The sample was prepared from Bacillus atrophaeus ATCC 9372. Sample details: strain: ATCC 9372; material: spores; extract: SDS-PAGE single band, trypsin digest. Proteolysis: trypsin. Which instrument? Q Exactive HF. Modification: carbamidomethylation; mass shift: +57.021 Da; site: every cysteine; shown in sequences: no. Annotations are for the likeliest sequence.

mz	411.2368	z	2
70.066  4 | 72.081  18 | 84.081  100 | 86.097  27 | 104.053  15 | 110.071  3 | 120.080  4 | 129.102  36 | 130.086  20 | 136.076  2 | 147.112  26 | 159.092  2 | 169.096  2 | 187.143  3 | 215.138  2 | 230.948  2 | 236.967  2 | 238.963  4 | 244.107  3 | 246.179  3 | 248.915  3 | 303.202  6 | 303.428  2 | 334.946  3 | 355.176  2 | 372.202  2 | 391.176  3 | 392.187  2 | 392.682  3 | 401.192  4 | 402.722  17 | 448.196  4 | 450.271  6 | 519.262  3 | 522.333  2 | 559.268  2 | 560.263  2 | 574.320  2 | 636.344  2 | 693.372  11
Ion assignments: y1 +K 147.112 | y2 +V 246.179 | y3 +G 303.202 | y4 +F 450.271 | y5 +W 636.344 | y6 +G 693.372 | b3 +KGW 372.202 | b4 +F 519.262 | y1-18 129.102 | y1-17 130.086 | b2-17 169.096 | b3-17 355.176 | b5-17 559.268 | prec-17^2+ 402.722 | internal GWF 391.176 | internal GWFG 448.196 | imm V 72.081 | imm K-17 84.081 | imm F 120.080 | imm W 159.092
Best hit: KGWFGVK, secure, 99%
Modified residues: none
Formula: C41H60N10O8
Error: -0.6 ppm
Cleavages seen: 6 of 6
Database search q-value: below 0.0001
From protein: Multifunctional fusion protein (secD, A0ABN3ZG29)
Observed mass: 820.459 Da